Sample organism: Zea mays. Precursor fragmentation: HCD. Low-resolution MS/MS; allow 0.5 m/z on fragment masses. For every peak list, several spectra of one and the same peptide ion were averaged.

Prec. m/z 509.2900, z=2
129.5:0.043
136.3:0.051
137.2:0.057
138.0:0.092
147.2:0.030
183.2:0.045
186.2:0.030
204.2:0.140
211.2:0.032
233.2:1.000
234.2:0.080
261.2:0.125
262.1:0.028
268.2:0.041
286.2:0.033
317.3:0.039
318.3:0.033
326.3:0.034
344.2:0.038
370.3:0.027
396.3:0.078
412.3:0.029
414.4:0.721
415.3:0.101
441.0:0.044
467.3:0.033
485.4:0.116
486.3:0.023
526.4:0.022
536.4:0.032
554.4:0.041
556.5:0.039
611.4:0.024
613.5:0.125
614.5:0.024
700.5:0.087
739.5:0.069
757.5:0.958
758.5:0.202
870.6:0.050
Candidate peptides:
- FIGSGAAPLGK (prob. 99%)
Elemental formula: C47H76N12O13
Intensity explained: 84%
Cleavages seen: 10 of 10
Order not shown by the fragments: none
Assigned peaks:
129.5:0.043 (unknown)
136.3:0.051 (unknown)
137.2:0.057 (unknown)
138.0:0.092 (unknown)
147.2:0.030 (y1+)
183.2:0.045 (unknown)
186.2:0.030 (y2-H2O+)
204.2:0.140 (y2+)
211.2:0.032 (unknown)
233.2:1.000 (a2+)
234.2:0.080 (unknown)
261.2:0.125 (b2+)
262.1:0.028 (unknown)
268.2:0.041 (unknown)
286.2:0.033 (unknown)
317.3:0.039 (y3+)
318.3:0.033 (b3+)
326.3:0.034 (unknown)
344.2:0.038 (unknown)
370.3:0.027 (unknown)
396.3:0.078 (y4-H2O+)
412.3:0.029 (unknown)
414.4:0.721 (y4+)
415.3:0.101 (y4+ isotope)
441.0:0.044 (unknown)
467.3:0.033 (y5-H2O+)
485.4:0.116 (y5+)
486.3:0.023 (y5+ isotope)
526.4:0.022 (unknown)
536.4:0.032 (unknown)
554.4:0.041 (unknown)
556.5:0.039 (y6+)
611.4:0.024 (unknown)
613.5:0.125 (y7+)
614.5:0.024 (y7+ isotope)
700.5:0.087 (y8+)
739.5:0.069 (y9-H2O+)
757.5:0.958 (y9+)
758.5:0.202 (y9+ isotope)
870.6:0.050 (y10+)